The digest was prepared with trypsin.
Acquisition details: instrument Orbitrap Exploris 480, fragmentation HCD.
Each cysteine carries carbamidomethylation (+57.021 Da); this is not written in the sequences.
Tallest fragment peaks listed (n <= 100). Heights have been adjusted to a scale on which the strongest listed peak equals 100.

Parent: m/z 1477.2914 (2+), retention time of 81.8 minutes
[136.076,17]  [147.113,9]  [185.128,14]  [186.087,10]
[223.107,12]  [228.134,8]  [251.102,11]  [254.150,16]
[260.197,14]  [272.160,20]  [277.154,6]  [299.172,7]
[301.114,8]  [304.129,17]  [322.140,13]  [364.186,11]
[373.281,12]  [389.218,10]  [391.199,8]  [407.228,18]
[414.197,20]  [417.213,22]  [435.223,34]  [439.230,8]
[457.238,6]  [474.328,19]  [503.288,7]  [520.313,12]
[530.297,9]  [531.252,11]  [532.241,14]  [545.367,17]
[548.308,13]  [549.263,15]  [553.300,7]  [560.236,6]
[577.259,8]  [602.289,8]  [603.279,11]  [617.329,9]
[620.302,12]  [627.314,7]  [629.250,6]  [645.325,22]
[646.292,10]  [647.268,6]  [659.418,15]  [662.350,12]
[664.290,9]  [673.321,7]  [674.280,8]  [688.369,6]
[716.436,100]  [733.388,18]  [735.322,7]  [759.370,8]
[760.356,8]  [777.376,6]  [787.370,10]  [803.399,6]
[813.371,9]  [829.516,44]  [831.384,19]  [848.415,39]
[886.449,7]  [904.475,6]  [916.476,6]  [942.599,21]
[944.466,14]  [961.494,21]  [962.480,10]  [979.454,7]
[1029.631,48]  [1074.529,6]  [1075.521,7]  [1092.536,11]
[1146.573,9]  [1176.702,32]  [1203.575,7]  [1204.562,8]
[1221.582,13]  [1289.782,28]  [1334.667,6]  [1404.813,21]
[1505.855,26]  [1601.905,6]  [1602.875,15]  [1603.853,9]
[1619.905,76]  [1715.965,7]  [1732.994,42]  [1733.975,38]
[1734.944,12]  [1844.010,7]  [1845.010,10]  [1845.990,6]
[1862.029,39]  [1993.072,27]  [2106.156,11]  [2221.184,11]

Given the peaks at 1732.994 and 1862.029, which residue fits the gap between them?
A residue mass of 129.043, that of glutamate (E), matches the observed gap of 129.035.

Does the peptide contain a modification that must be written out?
Modifications to report: none.

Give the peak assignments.
147.113 → y1
260.197 → y2
373.281 → y3
474.328 → y4
545.367 → y5
716.436 → y7
829.516 → y8
942.599 → y9
1029.631 → y10
1176.702 → y11
1289.782 → y12
1404.813 → y13
1505.855 → y14
1619.905 → y15
1732.994 → y16
1862.029 → y17
1993.072 → y18
2106.156 → y19
2221.184 → y20
185.128 → b2
272.160 → b3
435.223 → b4
548.308 → b5
662.350 → b6
733.388 → b7
848.415 → b8
961.494 → b9
1092.536 → b10
1221.582 → b11
1334.667 → b12
1601.905 → y15-H2O
1602.875 → y15-NH3
1715.965 → y16-NH3
1844.010 → y17-H2O
1845.010 → y17-NH3
254.150 → b3-H2O
417.213 → b4-H2O
530.297 → b5-H2O
645.325 → b6-NH3
831.384 → b8-NH3
944.466 → b9-NH3
1074.529 → b10-H2O
1075.521 → b10-NH3
1203.575 → b11-H2O
1204.562 → b11-NH3
407.228 → a4
520.313 → a5
186.087 → internal-NA
223.107 → internal-SY-CO
228.134 → internal-LN
251.102 → internal-SY
277.154 → internal-YL
299.172 → internal-LNA
301.114 → internal-NAD
304.129 → internal-ASY-H2O
322.140 → internal-ASY
364.186 → internal-SYL
391.199 → internal-YLN
414.197 → internal-LNAD
136.076 → imm. Y

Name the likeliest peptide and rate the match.
IASYLNADLMEINTDLFSLIGNATLLK (highly likely, 90%)

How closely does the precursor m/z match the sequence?
Calculated m/z 1477.2832 implies an error of +5.6 ppm.

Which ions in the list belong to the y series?
y1, y2, y3, y4, y5, y7, y8, y9, y10, y11, y12, y13, y14, y15, y16, y17, y18, y19 and y20.

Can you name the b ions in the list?
b2, b3, b4, b5, b6, b7, b8, b9, b10, b11 and b12.